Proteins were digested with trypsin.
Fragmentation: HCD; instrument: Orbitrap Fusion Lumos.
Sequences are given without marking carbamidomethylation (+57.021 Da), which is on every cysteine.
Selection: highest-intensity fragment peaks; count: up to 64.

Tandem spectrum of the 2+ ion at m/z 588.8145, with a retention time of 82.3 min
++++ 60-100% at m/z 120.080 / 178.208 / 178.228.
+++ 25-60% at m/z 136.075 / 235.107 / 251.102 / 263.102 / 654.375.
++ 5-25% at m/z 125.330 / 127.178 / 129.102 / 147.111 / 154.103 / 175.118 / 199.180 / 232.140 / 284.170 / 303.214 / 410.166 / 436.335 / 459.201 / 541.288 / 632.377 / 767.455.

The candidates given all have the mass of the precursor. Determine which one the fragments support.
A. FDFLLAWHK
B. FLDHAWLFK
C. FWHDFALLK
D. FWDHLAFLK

(A)

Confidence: 99%
Explained peaks:
120.080  Imm-F
654.375  y5
263.102  b2
235.107  a2
284.170  y2
129.102  y1-18
541.288  y4
767.455  y6
410.166  b3
147.111  y1